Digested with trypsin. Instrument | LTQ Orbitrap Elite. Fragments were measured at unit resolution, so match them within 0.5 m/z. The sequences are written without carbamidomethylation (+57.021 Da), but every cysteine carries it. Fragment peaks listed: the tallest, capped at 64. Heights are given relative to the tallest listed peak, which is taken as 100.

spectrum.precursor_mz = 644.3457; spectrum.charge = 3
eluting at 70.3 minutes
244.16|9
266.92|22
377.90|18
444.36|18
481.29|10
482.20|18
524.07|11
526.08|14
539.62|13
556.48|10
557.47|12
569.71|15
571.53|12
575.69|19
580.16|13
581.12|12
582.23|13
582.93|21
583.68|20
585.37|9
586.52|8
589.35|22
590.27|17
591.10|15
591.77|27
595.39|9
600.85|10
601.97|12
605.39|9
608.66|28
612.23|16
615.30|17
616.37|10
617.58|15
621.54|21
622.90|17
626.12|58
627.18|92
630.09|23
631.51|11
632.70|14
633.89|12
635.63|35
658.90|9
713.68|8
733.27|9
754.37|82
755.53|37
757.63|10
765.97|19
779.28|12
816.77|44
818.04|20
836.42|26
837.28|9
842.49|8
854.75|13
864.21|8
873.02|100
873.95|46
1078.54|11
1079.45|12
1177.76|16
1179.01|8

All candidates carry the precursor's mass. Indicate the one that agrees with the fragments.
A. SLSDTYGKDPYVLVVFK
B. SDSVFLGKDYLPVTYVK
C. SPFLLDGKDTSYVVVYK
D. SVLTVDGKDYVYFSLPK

D: SVLTVDGKDYVYFSLPK.

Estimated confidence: 99%
Interpreted peaks: [(244.16, "y2"), (444.36, "y4"), (754.37, "y6"), (377.90, "y6 2+"), (658.90, "y11 2+"), (765.97, "y13 2+"), (816.77, "y14 2+"), (873.02, "y15 2+"), (615.30, "b6"), (1078.54, "b10"), (1177.76, "b11"), (589.35, "b11 2+"), (755.53, "y6 isotope")]